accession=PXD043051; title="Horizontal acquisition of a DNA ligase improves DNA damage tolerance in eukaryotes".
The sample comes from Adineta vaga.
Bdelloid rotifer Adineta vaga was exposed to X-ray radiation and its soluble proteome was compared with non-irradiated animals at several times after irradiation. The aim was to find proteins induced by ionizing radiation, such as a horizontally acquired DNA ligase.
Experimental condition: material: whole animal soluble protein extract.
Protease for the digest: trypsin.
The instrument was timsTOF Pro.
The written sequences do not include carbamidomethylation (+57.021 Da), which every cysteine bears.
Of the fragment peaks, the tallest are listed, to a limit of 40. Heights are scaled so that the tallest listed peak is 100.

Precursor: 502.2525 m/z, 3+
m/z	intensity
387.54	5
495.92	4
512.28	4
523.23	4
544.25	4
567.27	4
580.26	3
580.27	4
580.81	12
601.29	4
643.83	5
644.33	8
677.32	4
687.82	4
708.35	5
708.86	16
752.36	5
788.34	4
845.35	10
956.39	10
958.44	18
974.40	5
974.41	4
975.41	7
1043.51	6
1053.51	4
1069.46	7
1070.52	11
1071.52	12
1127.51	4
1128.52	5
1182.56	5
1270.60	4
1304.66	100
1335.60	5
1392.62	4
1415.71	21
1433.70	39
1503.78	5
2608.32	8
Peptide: AEGSHYRDELLSK
Match probability: 90%
Not ruled out: none
PTMs: none | Chemical formula: C64H101N19O23 | Matched intensity: 51% | Neutral mass: 1503.736 Da | Stretches of unproven order: G3-S4, Y6-E9, L10-K13
Peak assignments:
- y8++, 512.28
- b9++, 523.23
- y9++, 580.81
- y11-H2O++, 643.83
- y11-NH3++, 644.33
- y12-H2O++, 708.35
- y11, 1304.66
- y12-H2O, 1415.71
- y12, 1433.70